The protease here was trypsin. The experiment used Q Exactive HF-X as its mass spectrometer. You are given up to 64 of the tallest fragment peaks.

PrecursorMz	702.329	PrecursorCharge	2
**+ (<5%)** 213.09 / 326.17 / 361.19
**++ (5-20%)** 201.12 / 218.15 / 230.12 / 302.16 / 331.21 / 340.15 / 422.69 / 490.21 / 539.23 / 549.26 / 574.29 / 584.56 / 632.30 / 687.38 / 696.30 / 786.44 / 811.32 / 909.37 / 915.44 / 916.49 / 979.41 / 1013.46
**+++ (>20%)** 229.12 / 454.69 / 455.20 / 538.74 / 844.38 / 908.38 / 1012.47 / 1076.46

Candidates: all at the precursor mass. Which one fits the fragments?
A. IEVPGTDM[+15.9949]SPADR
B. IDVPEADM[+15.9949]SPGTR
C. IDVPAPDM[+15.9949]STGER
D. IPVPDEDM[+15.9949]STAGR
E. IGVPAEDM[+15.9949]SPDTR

Candidate C, IDVPAPDM[+15.9949]STGER. Matched b and y ion counts: 3 for A, 5 for B, 11 for C, 0 for D and 1 for E.

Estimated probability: 99%
Peak labels:
a2	201.12
b2	229.12
y3	361.19
y8-CH4SO++	422.69
y8++	454.69
y9++	490.21
y10++	538.74
y5	549.26
y6-CH4SO	632.30
y6	696.30
y7	811.32
y8-CH4SO	844.38
y8	908.38
y9	979.41
y10-CH4SO	1012.47
y10	1076.46